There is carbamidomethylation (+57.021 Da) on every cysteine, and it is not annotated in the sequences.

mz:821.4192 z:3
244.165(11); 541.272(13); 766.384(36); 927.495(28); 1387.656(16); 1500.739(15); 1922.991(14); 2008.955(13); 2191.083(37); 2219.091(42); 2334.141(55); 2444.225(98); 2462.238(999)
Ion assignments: {"y2": 244.165, "b5": 541.272, "b7": 766.384, "y13": 1387.656, "y14": 1500.739, "b19": 2008.955, "a21": 2191.083, "b21": 2219.091, "prec": 2462.238}
Potential peptides:
1) RSPEAPQPVIAMEEPAVPAPLPK, carrying a calcium ion in place of two protons (+37.947 Da) at an undetermined site	40%
Precursor neutral mass: 2461.236 Da

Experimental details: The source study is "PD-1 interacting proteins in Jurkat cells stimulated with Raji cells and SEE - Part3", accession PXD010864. The sample was taken from Homo sapiens. Experimental condition: strain: Jurkat T cells with Raji B cells; material: cell lysate; extract: Strep-Tactin affinity purification of PD-1 complexes. Enzymatic digestion was performed using trypsin. These spectra were measured on Orbitrap Fusion Lumos. Where isotope peaks gave a fragment's charge, it was converted to its singly charged m/z.